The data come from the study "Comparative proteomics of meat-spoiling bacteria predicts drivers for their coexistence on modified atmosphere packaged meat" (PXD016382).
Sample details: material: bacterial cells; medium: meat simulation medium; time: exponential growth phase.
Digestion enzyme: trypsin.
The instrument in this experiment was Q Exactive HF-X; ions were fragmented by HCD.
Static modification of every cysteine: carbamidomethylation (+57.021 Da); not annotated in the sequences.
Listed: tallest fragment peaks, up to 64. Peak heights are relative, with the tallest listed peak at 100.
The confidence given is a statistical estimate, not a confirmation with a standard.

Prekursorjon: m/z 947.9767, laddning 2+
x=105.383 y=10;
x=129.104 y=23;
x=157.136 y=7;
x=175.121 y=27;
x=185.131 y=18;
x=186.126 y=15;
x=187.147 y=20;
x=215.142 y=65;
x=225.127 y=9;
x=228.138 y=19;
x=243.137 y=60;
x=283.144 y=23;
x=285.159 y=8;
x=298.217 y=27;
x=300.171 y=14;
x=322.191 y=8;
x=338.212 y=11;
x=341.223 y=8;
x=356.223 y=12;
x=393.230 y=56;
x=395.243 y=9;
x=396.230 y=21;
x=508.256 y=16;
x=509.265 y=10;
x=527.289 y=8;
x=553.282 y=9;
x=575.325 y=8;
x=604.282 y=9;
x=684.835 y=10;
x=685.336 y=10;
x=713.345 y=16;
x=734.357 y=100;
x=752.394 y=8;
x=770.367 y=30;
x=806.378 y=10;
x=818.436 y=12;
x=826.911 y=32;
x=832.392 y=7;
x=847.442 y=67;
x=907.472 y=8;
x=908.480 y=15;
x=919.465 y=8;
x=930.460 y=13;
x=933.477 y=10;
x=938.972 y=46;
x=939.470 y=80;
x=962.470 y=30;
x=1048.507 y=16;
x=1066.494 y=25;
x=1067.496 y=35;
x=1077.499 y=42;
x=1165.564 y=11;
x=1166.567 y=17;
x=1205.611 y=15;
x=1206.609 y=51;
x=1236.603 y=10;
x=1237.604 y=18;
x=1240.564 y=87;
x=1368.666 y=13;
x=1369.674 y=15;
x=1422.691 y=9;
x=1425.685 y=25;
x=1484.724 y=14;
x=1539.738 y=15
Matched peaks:
- 175.121: y1 +R
- 322.191: y2 +F
- 393.230: y3 +A
- 508.256: y4 +D
- 734.357: y6 +PE
- 847.442: y7 +L
- 962.470: y8 +D
- 1077.499: y9 +D
- 1240.564: y10 +Y
- 1368.666: y11 +K
- 684.835: y11^2+
- 1425.685: y12 +G
- 713.345: y12^2+
- 1539.738: y13 +N
- 770.367: y13^2+
- 826.911: y14^2+ +L
- 243.137: b2 +EI
- 356.223: b3 +L
- 527.289: b5 +NG
- 933.477: b8 +KYD
- 1048.507: b9 +D
- 225.127: b2-H2O
- 338.212: b3-H2O
- 1369.674: b12-H2O
- 215.142: a2
- 938.972: prec-H2O^2+
- 939.470: prec-NH3^2+
- 186.126: int. GK
- 228.138: int. LN
- 285.159: int. LNG
- 300.171: int. NGK
- 341.223: int. ILN
- 685.336: y11^2+ isotope
Possible identities:
1. EILNGKYDDLPEDAFR: 99%
Mods: none; Calculated monoisotopic mass: 1893.9109 Da; Mass error: +14.8 ppm; Explained intensity: 67%; Backbone bonds with an ion: 13 of 15; Precursor neutral mass: 1893.939 Da
Looks chimeric with: AIILNYPSNPTGVTYNR (2+), giving b2 185.131, b3 298.217, y4 553.282, y8 907.472, y11 1205.611